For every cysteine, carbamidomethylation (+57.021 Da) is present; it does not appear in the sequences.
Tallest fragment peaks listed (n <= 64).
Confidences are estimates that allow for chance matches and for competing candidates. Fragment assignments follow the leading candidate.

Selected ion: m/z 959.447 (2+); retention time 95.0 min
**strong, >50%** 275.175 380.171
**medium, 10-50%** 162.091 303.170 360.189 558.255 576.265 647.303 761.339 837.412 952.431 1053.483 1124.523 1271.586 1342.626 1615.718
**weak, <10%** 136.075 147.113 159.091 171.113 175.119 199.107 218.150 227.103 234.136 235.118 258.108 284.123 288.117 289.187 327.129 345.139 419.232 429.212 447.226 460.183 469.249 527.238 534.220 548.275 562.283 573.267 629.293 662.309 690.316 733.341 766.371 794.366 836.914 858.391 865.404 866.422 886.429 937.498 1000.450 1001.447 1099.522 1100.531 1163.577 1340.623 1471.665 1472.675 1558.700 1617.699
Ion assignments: y1 +K = 147.11, y2 +A = 218.15, y3 +A = 289.19, y6 +DSA = 562.28, y8 +FQ = 837.41, y9 +D = 952.43, y10 +T = 1053.48, y10++ = 527.24, y11 +A = 1124.52, y12 +F = 1271.59, y13 +A = 1342.63, y16 +GSE = 1615.72, b2 +(+26)-LY = 303.17, b3 +G = 360.19, b4 +S = 447.23, b5 +E = 576.27, b6 +A = 647.30, b7 +F = 794.37, b8 +A = 865.40, b4-H2O = 429.21, b5-H2O = 558.26, b6-H2O = 629.29, a2 = 275.18, a5 = 548.28, a7 = 766.37, int(SEA) = 288.12, int(GSEA) = 345.14, immonium Y = 136.08
Possible peptides: {"(+26)-LYGSEAFATDFQDSAAAK": 0.85, "another sequence or form": 0.15}
Mods: an acetaldehyde adduct on the N-terminus | Calculated mass: 1916.8792 Da | Bond coverage: 13 of 17 | Protein: Alpha-1-antichymotrypsin (SERPINA3, P01011) | Neutral mass: 1916.879 Da | Residues the ladder does not order: L1-Y2, F11-Q12, D13-A15

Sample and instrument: The material is from Homo sapiens. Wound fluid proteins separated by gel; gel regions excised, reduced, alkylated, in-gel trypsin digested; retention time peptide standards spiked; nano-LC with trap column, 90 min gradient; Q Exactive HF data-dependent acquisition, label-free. Conditions of this sample: material: wound fluid; clinical group: fingertip amputation wound; treatment: silicone finger cap. The proteins underwent trypsin digestion. Spectra were acquired on Q Exactive HF.